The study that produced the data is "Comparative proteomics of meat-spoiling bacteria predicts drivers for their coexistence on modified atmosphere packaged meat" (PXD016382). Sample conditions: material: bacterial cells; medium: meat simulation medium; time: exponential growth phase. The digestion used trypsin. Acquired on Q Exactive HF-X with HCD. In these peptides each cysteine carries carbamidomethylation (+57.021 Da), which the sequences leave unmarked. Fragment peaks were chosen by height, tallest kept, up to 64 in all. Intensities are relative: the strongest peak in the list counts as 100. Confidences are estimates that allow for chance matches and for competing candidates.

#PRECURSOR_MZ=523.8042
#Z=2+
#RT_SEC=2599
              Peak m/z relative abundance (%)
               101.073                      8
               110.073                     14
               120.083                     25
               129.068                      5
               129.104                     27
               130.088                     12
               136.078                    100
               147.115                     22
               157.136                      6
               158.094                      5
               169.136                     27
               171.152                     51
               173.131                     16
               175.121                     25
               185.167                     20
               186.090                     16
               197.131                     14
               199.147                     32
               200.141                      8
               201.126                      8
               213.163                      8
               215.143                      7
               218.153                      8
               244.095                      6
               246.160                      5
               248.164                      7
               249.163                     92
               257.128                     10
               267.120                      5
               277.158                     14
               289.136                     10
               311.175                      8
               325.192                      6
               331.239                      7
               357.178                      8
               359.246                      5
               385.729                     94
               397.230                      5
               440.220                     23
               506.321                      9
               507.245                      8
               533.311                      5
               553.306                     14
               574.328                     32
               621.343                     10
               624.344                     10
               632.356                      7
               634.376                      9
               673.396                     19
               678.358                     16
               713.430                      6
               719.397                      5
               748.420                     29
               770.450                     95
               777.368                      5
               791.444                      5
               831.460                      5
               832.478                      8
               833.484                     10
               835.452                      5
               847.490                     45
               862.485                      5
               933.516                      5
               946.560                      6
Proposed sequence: LYPVNELAK
Posterior probability: 0.99
Mods: none; Explained intensity: 56%; Cleavages seen: 7 of 8; Organism: Carnobacterium maltaromaticum; Order not shown by the fragments: N5-E6
Ions assigned: [(136.078, "Y immonium"), (770.450, "y7"), (385.729, "y7(2+)"), (249.163, "a2"), (574.328, "y5"), (169.136, "int PV-28"), (129.104, "y1-18"), (440.220, "int PVNE"), (147.115, "y1"), (673.396, "y6"), (553.306, "int PVNEL"), (277.158, "b2"), (197.131, "int PV"), (130.088, "y1-17"), (624.344, "int PVNELA"), (311.175, "int PVN"), (200.141, "y2-18"), (201.126, "y2-17"), (218.153, "y2"), (331.239, "y3"), (244.095, "int NE"), (933.516, "y8")]